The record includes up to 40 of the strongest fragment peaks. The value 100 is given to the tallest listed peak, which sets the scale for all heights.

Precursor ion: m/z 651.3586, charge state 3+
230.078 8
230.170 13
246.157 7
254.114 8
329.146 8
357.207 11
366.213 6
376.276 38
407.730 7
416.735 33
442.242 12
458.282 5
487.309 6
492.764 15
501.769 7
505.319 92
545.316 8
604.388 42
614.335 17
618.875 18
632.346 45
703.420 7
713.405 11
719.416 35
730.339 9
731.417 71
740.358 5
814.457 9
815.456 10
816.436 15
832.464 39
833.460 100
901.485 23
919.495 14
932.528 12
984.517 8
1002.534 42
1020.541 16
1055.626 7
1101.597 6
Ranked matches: {"[TMT6plex]-EVSSVTSTVNDVEK[TMT6plex]": "99%"}
Monoisotopic mass: 1951.0515 Da
Bond coverage: 12 of 13
Source protein: Uncharacterized protein (CHLRE_06g298500v5, A0A2K3DQR9)
Residues whose order the peaks leave open: E1-V2
Explained peaks: 230.078 [internal ND], 230.170 [cleaved tag], 329.146 [internal VND], 376.276 [y1], 458.282 [b2], 487.309 [y2-H2O], 505.319 [y2], 545.316 [b3], 604.388 [y3], 614.335 [b4-H2O], 632.346 [b4], 703.420 [a5], 713.405 [b5-H2O], 719.416 [y4], 731.417 [b5], 814.457 [b6-H2O], 816.436 [y5-NH3], 832.464 [b6], 833.460 [y5], 901.485 [b7-H2O], 919.495 [b7], 932.528 [y6], 1002.534 [b8-H2O], 1020.541 [b8], 1101.597 [b9-H2O]

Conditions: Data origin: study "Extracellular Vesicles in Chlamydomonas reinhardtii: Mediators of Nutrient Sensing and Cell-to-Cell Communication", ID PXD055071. Sample from Chlamydomonas reinhardtii. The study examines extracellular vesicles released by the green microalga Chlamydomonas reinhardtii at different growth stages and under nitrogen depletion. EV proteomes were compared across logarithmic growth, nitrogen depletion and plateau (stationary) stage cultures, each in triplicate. Sample details: material: extracellular vesicles from culture medium. The peptides come from proteins digested with trypsin. Which instrument and fragmentation? Orbitrap Fusion and HCD.